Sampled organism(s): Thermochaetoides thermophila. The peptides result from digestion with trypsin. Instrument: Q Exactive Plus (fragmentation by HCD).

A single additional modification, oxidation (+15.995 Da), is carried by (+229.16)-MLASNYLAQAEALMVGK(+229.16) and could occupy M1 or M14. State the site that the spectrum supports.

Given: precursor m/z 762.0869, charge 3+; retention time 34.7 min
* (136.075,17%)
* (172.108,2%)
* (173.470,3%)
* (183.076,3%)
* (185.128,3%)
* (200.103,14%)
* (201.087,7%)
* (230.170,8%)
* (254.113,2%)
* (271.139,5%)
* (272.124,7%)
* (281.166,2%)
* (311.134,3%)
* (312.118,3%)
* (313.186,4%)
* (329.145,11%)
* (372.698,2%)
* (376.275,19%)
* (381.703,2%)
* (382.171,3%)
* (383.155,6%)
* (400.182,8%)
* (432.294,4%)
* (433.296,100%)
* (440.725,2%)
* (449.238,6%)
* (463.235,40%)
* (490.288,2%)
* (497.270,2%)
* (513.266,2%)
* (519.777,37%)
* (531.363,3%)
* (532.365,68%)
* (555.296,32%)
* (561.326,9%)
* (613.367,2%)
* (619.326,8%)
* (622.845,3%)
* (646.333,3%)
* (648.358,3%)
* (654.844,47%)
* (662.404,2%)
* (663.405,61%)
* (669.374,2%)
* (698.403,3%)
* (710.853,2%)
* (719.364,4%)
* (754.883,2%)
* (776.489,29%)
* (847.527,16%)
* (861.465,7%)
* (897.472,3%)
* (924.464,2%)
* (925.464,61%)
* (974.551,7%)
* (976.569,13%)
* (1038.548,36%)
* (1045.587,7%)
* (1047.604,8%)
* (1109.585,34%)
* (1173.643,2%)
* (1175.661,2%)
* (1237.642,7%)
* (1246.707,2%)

A fit to y4 at 663.405, b6 at 925.464 and b7 at 1038.548 is obtained with M1 and not with M14. Assigned site M1: (+229.16)-M(+15.99)LASNYLAQAEALMVGK(+229.16).

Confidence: firm, 99%
Fragment annotation: y2 at 433.296 | y3 at 532.365 | b6 at 925.464 | y4 at 663.405 | b7 at 1038.548 | b8 at 1109.585 | y5 at 776.489 | y1 at 376.275 | Y immonium at 136.075 | y6 at 847.527 | internal-AQ at 200.103 | y7 at 976.569 | internal-QAE at 329.145 | b3 at 561.326 | tag ion at 230.170 | internal-AQAE at 400.182 | y8 at 1047.604 | internal-AEA at 272.124 | b8-CH4SO at 1045.587 | internal-AE at 201.087 | b7-CH4SO at 974.551 | b6-CH4SO at 861.465 | b9 at 1237.642 | internal-AQA at 271.139 | internal-LAQ at 313.186 | b5-CH4SO at 698.403 | b4 at 648.358 | internal-AE-H2O at 183.076 | a6 at 897.472 | internal-LA at 185.128 | internal-QAE-H2O at 311.134 | b2 at 490.288 | y9 at 1175.661 | y10 at 1246.707 | b9-CH4SO at 1173.643 | internal-AQ-CO at 172.108 | internal-AEA-H2O at 254.113